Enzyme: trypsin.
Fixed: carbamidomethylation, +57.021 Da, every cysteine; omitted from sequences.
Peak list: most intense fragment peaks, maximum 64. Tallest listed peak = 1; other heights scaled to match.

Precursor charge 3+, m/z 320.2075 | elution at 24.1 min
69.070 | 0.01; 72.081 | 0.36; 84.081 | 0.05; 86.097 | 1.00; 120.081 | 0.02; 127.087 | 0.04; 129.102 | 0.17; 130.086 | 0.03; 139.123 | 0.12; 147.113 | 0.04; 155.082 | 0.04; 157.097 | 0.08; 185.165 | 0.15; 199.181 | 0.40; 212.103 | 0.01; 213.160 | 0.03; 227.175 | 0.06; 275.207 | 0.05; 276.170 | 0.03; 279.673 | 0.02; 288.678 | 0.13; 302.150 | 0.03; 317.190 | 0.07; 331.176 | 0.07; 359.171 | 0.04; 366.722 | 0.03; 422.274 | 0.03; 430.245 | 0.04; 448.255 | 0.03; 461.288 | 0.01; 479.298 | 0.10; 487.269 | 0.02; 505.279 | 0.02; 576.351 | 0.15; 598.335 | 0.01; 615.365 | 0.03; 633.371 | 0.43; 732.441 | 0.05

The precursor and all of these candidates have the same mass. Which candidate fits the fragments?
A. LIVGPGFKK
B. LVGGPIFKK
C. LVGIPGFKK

Choice A, LIVGPGFKK.

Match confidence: 0.99
Peak assignments:
| m/z | ion |
|---|---|
| 72.081 | imm. V |
| 84.081 | imm. K-NH3 |
| 86.097 | imm. L/I |
| 120.081 | imm. F |
| 127.087 | int. GP-CO |
| 129.102 | y1-H2O |
| 130.086 | y1-NH3 |
| 147.113 | y1 |
| 155.082 | int. GP |
| 157.097 | int. VG |
| 185.165 | int. IV-CO |
| 199.181 | a2 |
| 212.103 | int. GPG |
| 213.160 | int. IV |
| 227.175 | b2 |
| 275.207 | y2 |
| 276.170 | int. FK |
| 288.678 | y5²⁺ |
| 302.150 | int. PGF |
| 317.190 | y6²⁺ |
| 359.171 | int. GPGF |
| 366.722 | y7²⁺ |
| 422.274 | y3 |
| 430.245 | int. PGFK |
| 461.288 | y4-H2O |
| 479.298 | y4 |
| 576.351 | y5 |
| 633.371 | y6 |
| 732.441 | y7 |